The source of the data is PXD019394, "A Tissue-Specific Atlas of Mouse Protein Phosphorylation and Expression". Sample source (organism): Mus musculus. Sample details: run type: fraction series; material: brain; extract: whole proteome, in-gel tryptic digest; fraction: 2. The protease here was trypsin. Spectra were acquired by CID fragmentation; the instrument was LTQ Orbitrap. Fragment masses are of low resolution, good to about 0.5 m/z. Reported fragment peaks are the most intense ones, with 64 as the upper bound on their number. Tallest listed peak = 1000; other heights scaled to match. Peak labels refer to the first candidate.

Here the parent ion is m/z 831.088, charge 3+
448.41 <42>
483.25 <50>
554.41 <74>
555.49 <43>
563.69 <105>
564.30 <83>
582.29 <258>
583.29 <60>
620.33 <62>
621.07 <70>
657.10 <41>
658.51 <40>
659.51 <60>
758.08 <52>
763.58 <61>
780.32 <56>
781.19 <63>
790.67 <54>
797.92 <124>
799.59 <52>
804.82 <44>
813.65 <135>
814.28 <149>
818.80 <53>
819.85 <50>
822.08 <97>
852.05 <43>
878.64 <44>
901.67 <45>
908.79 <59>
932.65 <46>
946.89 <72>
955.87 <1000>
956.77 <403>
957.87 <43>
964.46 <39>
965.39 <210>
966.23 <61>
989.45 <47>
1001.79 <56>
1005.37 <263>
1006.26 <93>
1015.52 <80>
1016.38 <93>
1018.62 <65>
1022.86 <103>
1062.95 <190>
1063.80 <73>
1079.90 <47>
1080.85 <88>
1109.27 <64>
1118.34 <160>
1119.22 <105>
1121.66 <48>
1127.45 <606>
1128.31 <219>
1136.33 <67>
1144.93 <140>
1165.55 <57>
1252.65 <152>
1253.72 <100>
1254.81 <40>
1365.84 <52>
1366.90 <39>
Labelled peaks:
ion	m/z
y4	448.41
b4	483.25
b11 2+	563.69
b5	582.29
b12 2+	620.33
y6-H2O	658.51
b16 2+	852.05
y16 2+	878.64
b9	932.65
y18 2+	955.87
b18 2+	965.39
b10	989.45
y19 2+	1005.37
y9	1018.62
b19 2+	1022.86
y20 2+	1062.95
y21-H2O 2+	1118.34
y21 2+	1127.45
y10	1165.55
y11	1252.65
y11 M+1	1253.72
y12	1365.84
y12 M+1	1366.90
Proposed peptides:
#1 THEDVPGPVGHLSFNDILDTSLK: secure
Modifications: none
Formula: C110H171N29O37
Bonds covered: 14 of 22
Protein's organism: Mus musculus
Order not shown by the fragments: T1-H2, P6-G7, P8-V9, N15-D16, T20-K23